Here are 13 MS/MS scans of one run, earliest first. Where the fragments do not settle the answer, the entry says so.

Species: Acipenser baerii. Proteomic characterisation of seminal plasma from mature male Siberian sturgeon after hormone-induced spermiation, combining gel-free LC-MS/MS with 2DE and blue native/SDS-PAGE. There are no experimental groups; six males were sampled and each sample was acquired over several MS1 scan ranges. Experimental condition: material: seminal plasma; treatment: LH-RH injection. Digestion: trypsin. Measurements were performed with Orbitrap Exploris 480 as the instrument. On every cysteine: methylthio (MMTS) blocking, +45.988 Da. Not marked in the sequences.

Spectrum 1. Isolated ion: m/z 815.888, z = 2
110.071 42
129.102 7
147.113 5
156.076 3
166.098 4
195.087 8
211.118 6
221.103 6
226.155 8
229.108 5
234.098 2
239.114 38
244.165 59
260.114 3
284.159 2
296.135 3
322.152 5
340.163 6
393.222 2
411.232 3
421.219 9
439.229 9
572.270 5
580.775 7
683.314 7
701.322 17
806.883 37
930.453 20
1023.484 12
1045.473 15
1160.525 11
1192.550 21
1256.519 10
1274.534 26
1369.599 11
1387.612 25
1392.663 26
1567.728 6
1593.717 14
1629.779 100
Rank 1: HTTVFDNTEGGN[Deamidated]IPK (70%) / HTTVFDN[Deamidated]TEGGNIPK (20%)
The site of the modification is ambiguous.
Precursor neutral mass: 1629.761 Da
Interpreted peaks (best match): 110.071 (imm(H)) | 129.102 (y1-18) | 147.113 (y1) | 211.118 (a2) | 221.103 (b2-18) | 226.155 (y2-18) | 239.114 (b2) | 244.165 (y2) | 322.152 (b3-18) | 340.163 (b3) | 411.232 (a4) | 421.219 (b4-18) | 439.229 (b4) | 683.314 (b6-18) | 701.322 (b6) | 806.883 (parent-18^2) | 930.453 (y9) | 1192.550 (y11) | 1256.519 (b12-18) | 1274.534 (b12) | 1369.599 (b13-18) | 1387.612 (b13) | 1392.663 (y13)

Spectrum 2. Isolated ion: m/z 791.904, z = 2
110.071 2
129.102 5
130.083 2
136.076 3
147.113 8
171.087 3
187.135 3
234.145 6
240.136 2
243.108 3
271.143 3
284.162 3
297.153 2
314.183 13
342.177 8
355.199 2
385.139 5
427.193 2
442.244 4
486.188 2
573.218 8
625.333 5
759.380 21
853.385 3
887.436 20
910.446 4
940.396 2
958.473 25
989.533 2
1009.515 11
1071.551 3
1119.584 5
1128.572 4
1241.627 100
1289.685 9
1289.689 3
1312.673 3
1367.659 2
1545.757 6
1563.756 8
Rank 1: GGVGAP[Oxidation]GIAGAP[Oxidation]GFP[Oxidation]GPR (35%) / other (65%)
Precursor neutral mass: 1581.793 Da
Interpreted peaks: 271.143 (b4) | 284.162 (internal-P[Oxidation]GI) | 314.183 (a5) | 342.177 (b5) | 355.199 (internal-AP[Oxidation]GI) | 442.244 (y4) | 625.333 (b8) | 759.380 (y7) | 887.436 (y9) | 958.473 (y10) | 1071.551 (y11) | 1128.572 (y12) | 1241.627 (y13) | 1312.673 (y14)

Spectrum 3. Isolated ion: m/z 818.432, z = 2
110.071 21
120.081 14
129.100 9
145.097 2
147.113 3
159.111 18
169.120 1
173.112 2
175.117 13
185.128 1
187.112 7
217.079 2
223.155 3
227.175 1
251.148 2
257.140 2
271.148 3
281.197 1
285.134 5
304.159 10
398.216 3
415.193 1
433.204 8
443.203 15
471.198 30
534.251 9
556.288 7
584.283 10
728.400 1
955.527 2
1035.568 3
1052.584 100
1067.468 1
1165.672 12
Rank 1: ADFHIPVQTQNPIR (90%)
Share of listed intensity explained: 75%
Bonds covered: 5 of 13
Precursor neutral mass: 1634.849 Da
Interpreted peaks: 110.071 (imm(H)) | 120.081 (imm(F)) | 175.117 (y1) | 223.155 (internal-HI-28) | 251.148 (internal-HI) | 257.140 (internal-FH-28) | 285.134 (internal-FH) | 398.216 (internal-FHI) | 443.203 (a4) | 471.198 (b4) | 556.288 (a5) | 584.283 (b5) | 728.400 (y6) | 955.527 (y8) | 1035.568 (y9-17) | 1052.584 (y9) | 1165.672 (y10)

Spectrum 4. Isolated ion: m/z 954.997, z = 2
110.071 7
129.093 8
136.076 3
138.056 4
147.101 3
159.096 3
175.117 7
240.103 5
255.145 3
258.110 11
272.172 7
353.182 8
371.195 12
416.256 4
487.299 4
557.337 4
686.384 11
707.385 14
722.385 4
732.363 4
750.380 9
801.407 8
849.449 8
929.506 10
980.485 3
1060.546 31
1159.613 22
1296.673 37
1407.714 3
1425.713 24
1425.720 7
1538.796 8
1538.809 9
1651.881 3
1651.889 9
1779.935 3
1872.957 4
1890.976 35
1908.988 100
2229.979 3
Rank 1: EQLIEHVMKDE[Methyl]ASIPR (40%) / other (60%)
Precursor neutral mass: 1907.979 Da
Interpreted peaks: 110.071 (imm(H)) | 175.117 (y1) | 255.145 (y2-17) | 258.110 (b2) | 272.172 (y2) | 353.182 (b3-18) | 371.195 (b3) | 686.384 (y6) | 722.385 (a6) | 732.363 (b6-18) | 750.380 (b6) | 801.407 (y7) | 849.449 (b7) | 929.506 (y8) | 980.485 (b8) | 1060.546 (y9) | 1159.613 (y10) | 1296.673 (y11) | 1407.714 (y12-18) | 1425.713 (y12) | 1538.796 (y13) | 1651.881 (y14) | 1779.935 (y15) | 1908.988 (parent)

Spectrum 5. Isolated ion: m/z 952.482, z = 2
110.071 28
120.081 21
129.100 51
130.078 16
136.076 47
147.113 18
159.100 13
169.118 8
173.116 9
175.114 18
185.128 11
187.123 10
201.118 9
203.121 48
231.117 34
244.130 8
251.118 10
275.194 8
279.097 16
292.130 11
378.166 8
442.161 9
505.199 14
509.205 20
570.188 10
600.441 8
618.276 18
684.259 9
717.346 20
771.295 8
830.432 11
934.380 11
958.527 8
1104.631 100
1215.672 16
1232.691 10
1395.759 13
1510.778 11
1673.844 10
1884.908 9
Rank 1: MVYDYQPEYDLVLKK (99%)
Share of listed intensity explained: 58%
Bonds covered: 7 of 14
Precursor neutral mass: 1902.949 Da
Interpreted peaks: 136.076 (imm(Y)) | 147.113 (y1) | 203.121 (a2) | 231.117 (b2) | 279.097 (internal-YD) | 292.130 (internal-YQ) | 378.166 (internal-VYD) | 442.161 (internal-YDY) | 509.205 (b4) | 600.441 (y5) | 618.276 (internal-PEYDL) | 717.346 (internal-PEYDLV) | 1104.631 (y9) | 1215.672 (y10-17) | 1232.691 (y10) | 1395.759 (y11) | 1510.778 (y12) | 1673.844 (y13)

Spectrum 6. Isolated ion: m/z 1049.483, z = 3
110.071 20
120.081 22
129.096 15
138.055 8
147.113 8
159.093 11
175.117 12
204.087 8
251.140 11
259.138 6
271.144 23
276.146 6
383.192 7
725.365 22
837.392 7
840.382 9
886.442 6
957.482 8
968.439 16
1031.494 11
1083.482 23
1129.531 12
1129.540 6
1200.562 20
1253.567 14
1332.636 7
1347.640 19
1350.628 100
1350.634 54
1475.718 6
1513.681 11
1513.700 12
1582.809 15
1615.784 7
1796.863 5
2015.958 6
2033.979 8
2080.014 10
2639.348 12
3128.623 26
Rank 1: LHVGAYSGTAGDAFQGTYPGIDQN[Deamidated]GSAFSTR (90%)
Share of listed intensity explained: 56%
Bonds covered: 14 of 30
Precursor neutral mass: 3145.427 Da
Interpreted peaks: 110.071 (imm(H)) | 120.081 (imm(F)) | 175.117 (y1) | 259.138 (y2-17) | 383.192 (internal-PGID) | 725.365 (y7) | 840.382 (y8) | 886.442 (b9) | 957.482 (b10) | 968.439 (y9) | 1083.482 (y10) | 1129.531 (b12) | 1200.562 (b13) | 1253.567 (y12) | 1332.636 (y13-18) | 1347.640 (b14) | 1350.628 (y13) | 1475.718 (b15) | 1513.700 (y14)

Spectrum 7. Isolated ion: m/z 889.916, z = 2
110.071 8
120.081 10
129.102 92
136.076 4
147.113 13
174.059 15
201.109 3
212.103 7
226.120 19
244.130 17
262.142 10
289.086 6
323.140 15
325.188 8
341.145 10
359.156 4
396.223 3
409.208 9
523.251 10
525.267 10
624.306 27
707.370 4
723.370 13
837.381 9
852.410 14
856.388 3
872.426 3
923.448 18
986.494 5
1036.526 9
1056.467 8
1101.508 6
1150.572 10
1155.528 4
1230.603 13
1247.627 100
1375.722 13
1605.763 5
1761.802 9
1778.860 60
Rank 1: EGVMPEGRASLENFN[Deamidated]K (80%) / other (20%)
Precursor neutral mass: 1777.817 Da
Interpreted peaks: 120.081 (imm(F)) | 129.102 (y1-18) | 147.113 (y1) | 244.130 (y2-18) | 262.142 (y2) | 409.208 (y3) | 523.251 (y4) | 624.306 (y11-18^2) | 852.410 (y7) | 923.448 (y8)

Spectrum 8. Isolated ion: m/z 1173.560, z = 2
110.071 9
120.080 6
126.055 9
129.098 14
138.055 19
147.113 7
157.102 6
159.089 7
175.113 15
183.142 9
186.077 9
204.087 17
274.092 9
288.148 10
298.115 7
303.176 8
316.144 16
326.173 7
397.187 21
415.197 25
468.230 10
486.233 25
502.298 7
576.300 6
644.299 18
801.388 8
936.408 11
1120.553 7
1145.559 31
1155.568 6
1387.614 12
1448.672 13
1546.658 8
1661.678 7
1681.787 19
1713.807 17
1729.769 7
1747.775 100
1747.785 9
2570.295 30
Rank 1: EWVAIPSDSSEPQTW[Oxidation]DEVVR (35%) / other (65%)
Precursor neutral mass: 2345.105 Da
Interpreted peaks: 159.089 (imm(W)) | 298.115 (b2-18) | 397.187 (b3-18) | 415.197 (b3) | 486.233 (b4) | 502.298 (y4) | 801.388 (y6-18) | 1145.559 (y9) | 1448.672 (y12) | 1546.658 (y13-17) | 1729.769 (b15) | 1747.775 (y15)

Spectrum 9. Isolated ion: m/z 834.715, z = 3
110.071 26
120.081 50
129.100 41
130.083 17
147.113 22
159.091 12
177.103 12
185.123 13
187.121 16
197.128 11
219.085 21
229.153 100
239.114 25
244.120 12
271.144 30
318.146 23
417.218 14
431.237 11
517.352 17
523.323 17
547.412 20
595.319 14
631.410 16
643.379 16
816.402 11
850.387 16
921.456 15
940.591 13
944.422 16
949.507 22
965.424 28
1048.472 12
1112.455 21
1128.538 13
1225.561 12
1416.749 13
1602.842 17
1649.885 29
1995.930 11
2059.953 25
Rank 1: SPTTDVDIDIAFLM[Oxidation]DSSESTSPR selected as M+2 (90%)
Share of listed intensity explained: 20%
Bonds covered: 6 of 22
Precursor neutral mass: 2501.123 Da (M+2 peak)
Interpreted peaks: 120.081 (imm(F)) | 850.387 (y8) | 944.422 (b9) | 965.424 (y9) | 1048.472 (y19-18^2) | 1112.455 (y10) | 1128.538 (b11) | 1225.561 (y11)

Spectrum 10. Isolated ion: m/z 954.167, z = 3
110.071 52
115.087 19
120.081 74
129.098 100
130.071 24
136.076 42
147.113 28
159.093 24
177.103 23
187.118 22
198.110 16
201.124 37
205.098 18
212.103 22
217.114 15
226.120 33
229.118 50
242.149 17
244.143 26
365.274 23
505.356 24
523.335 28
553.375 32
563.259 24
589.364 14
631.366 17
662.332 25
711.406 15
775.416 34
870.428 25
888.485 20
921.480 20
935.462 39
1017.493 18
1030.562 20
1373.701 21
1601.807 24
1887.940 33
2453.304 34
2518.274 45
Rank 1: EVIPTDKEEVAFKDLDAAILVGSM[Oxidation]PR selected as M+1 (80%) / EVIPTDKEEVAFKDLDAAILVGSMP[Oxidation]R selected as M+1 (5%)
The site of the modification is ambiguous.
Precursor neutral mass: 2859.479 Da (M+1 peak)
Interpreted peaks (best match): 120.081 (imm(F)) | 201.124 (a2) | 229.118 (b2) | 563.259 (y5) | 662.332 (y6) | 775.416 (y7) | 888.485 (y8) | 1030.562 (y10) | 1373.701 (y13) | 1601.807 (b14) | 2518.274 (y23)

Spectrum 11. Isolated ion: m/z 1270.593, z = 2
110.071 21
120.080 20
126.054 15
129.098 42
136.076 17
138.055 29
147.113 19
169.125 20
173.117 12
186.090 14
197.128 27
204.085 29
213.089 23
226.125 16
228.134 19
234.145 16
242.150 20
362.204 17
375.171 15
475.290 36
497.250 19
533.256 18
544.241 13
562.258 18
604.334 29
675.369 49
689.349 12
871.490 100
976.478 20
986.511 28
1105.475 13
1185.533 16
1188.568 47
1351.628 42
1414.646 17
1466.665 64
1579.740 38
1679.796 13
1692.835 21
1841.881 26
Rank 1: GIGM[Oxidation]WN[Deamidated]GNLLDYSDDPVAELQSK selected as M+1 (60%) / GIGM[Oxidation]WNGNLLDYSDDPVAELQSK selected as M+2 (25%) / GIGM[Oxidation]WNGN[Deamidated]LLDYSDDPVAELQSK selected as M+1 (5%)
Either deamidation, or the instrument picked a heavier isotope.
Precursor neutral mass: 2539.171 Da (M+1 peak)
Interpreted peaks (best match): 136.076 (imm(Y)) | 147.113 (y1) | 197.128 (internal-PV) | 228.134 (b3) | 234.145 (y2) | 242.150 (internal-LQ) | 362.204 (y3) | 375.171 (b4) | 475.290 (y4) | 497.250 (b5-64) | 604.334 (y5) | 675.369 (y6) | 871.490 (y8) | 986.511 (y9) | 1188.568 (y11) | 1351.628 (y12) | 1466.665 (y13) | 1579.740 (y14) | 1692.835 (y15)

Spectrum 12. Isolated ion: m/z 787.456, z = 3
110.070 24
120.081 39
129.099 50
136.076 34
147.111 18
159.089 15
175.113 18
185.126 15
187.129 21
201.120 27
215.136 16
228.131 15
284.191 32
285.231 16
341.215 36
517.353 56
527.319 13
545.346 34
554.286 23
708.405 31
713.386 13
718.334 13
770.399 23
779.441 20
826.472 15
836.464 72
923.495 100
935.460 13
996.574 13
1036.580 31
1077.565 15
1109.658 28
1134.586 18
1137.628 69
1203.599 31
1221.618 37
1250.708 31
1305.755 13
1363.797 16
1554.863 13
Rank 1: VAIINIEDKLITLSGAYSIIGR selected as M+1 (90%)
Share of listed intensity explained: 43%
Bonds covered: 9 of 21
Precursor neutral mass: 2359.346 Da (M+1 peak)
Interpreted peaks: 136.076 (imm(Y)) | 545.346 (y5) | 708.405 (y6) | 779.441 (y7) | 836.464 (y8) | 923.495 (y9) | 996.574 (b9) | 1036.580 (y10) | 1109.658 (b10) | 1137.628 (y11) | 1250.708 (y12) | 1363.797 (y13)

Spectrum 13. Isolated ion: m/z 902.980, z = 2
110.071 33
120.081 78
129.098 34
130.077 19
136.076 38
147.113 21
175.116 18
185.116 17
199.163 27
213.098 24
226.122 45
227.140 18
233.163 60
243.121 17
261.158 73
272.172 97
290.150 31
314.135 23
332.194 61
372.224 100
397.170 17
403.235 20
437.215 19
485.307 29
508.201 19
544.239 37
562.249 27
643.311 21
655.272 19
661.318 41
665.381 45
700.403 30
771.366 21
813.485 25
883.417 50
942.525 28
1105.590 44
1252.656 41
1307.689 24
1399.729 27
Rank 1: LFAAFFYELSQLPQK selected as M+3 (99%)
Share of listed intensity explained: 51%
Bonds covered: 11 of 14
Precursor neutral mass: 1803.945 Da (M+3 peak)
Interpreted peaks: 120.081 (imm(F)) | 136.076 (imm(Y)) | 147.113 (y1) | 233.163 (a2) | 261.158 (b2) | 290.150 (internal-FAA) | 332.194 (b3) | 372.224 (y3) | 403.235 (b4) | 437.215 (internal-FAAF) | 485.307 (y4) | 700.403 (y6) | 813.485 (y7) | 942.525 (y8) | 1105.590 (y9) | 1252.656 (y10) | 1399.729 (y11)